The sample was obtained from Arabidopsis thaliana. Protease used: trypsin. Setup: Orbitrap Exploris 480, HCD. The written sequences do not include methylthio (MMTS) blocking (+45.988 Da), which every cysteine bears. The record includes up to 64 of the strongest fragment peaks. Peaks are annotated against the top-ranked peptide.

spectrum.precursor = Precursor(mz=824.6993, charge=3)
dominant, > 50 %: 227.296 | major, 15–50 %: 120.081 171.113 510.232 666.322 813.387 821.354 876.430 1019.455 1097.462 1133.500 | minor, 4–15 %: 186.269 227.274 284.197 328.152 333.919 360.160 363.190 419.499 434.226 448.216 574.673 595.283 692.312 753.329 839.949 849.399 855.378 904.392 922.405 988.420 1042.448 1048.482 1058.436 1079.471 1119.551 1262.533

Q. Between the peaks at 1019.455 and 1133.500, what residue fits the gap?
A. Spacing 114.045 -> asparagine (N), residue mass 114.043.

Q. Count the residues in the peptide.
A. The peptide is 21 residues long.

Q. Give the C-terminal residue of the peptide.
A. Lysine (K)

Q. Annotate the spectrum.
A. F immonium 120.08, int PTE 328.15, y3 363.19, y4 434.23, y9^2 510.23, y6 692.31, b6 753.33, y7 821.35, y8-H2O 904.39, y8 922.41, y9 1019.46, b9 1097.46, y10 1133.50, y11 1262.53

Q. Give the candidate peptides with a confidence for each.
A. MPTEFFTENLENPTEEEATDK
Confidence in the match: firm
Close rivals: none

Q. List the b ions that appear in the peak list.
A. b6 and b9.

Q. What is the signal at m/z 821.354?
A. m/z 821.354 corresponds to y7, i.e. the last 7 residues (EEEATDK), charge 1+.

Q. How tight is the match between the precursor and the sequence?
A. The calculated m/z equals 824.6968; accordingly, the error equals +3.0 ppm.